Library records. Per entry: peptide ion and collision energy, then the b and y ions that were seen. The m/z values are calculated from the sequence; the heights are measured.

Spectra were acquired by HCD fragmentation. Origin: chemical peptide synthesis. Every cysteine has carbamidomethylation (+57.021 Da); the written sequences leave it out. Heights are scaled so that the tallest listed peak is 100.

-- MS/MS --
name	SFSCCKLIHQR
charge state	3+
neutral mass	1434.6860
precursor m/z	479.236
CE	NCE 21
No.	MZ	norm. int. %	Annotation
1	220.622	2	y3²⁺
2	235.108	11	b2
3	303.178	1	y2
4	440.236	6	y3
5	477.769	3	y7²⁺
6	553.320	2	y4
7	557.784	9	y8²⁺
8	601.300	100	y9²⁺
9	674.834	4	y10²⁺
10	883.380	2	b7

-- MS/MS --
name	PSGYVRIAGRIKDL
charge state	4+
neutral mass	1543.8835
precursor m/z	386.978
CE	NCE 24
No.	MZ	norm. int. %	Annotation
1	132.102	4	y1
2	185.092	4	b2
3	247.129	2	y2
4	386.737	2	y7²⁺
5	433.595	6	b12³⁺
6	435.266	2	y11³⁺
7	454.273	19	y12³⁺
8	471.937	15	b13³⁺
9	483.284	100	y13³⁺
10	570.864	5	y10²⁺
11	652.396	6	y11²⁺
12	680.907	8	y12²⁺

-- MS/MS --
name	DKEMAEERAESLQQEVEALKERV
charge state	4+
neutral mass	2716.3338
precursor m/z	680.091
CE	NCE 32
No.	MZ	norm. int. %	Annotation
1	118.086	30	y1
2	244.129	43	b2
3	266.166	7	y4²⁺
4	274.187	13	y2
5	322.708	10	y5²⁺
6	358.227	27	y6²⁺
7	373.172	40	b3
8	403.230	27	y3
9	417.171	3	b7²⁺
10	422.748	27	y7²⁺
11	472.282	20	y8²⁺
12	504.212	7	b4
13	506.568	3	b13³⁺
14	531.325	53	y4
15	536.803	10	y9²⁺
16	549.254	7	b14³⁺
17	600.833	13	y10²⁺
18	638.777	33	b11²⁺
19	644.409	43	y5
20	672.024	23	y17³⁺
21	695.319	33	b12²⁺
22	715.038	7	y18³⁺
23	721.404	7	y12²⁺
24	738.717	30	y19³⁺
25	759.349	47	b13²⁺
26	764.920	10	y13²⁺
27	782.397	63	y20³⁺
28	815.392	10	b21³⁺
29	823.378	27	b14²⁺
30	825.411	80	y21³⁺
31	829.441	10	y14²⁺
32	844.489	100	y7
33	887.899	37	b15²⁺
34	943.557	43	y8
35	1072.600	20	y9
36	1200.658	7	y10

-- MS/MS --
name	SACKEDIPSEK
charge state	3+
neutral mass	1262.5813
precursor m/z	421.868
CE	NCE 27
No.	MZ	norm. int. %	Annotation
1	147.113	7	y1
2	159.076	17	b2
3	230.624	41	y4²⁺
4	276.155	8	y2
5	319.107	3	b3
6	346.139	12	b6²⁺
7	363.187	19	y3
8	447.202	1	b4
9	460.240	100	y4
10	473.248	5	y8²⁺
11	553.263	35	y9²⁺
12	573.324	6	y5
13	576.245	3	b5
14	588.782	10	y10²⁺
15	688.351	4	y6
16	691.272	65	b6
17	804.356	6	b7
18	817.394	7	y7
19	945.489	1	y8

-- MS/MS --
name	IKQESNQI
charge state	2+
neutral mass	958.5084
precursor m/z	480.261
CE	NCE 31
No.	MZ	norm. int. %	Annotation
1	132.102	100	y1
2	242.186	66	b2
3	260.160	27	y2
4	350.685	62	b6²⁺
5	370.245	51	b3
6	414.714	23	b7²⁺
7	499.287	39	b4
8	586.320	42	b5
9	700.362	68	b6
10	828.421	58	b7
11	846.432	72	y7

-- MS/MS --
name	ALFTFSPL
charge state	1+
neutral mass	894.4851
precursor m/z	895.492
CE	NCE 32
No.	MZ	norm. int. %	Annotation
1	185.128	30	b2
2	229.155	100	y2
3	316.187	29	y3
4	332.197	28	b3
5	433.245	28	b4
6	580.313	6	b5
7	667.345	8	b6

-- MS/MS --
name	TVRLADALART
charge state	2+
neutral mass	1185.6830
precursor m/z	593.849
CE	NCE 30
No.	MZ	norm. int. %	Annotation
1	120.066	7	y1
2	201.123	7	b2
3	276.167	3	y2
4	357.224	8	b3
5	460.288	1	y4
6	493.791	3	y9²⁺
7	531.325	55	y5
8	534.320	26	b10²⁺
9	543.325	100	y10²⁺
10	646.352	6	y6
11	656.373	57	b6
12	717.389	6	y7
13	727.410	7	b7
14	830.473	12	y8
15	840.494	7	b8
16	911.531	6	b9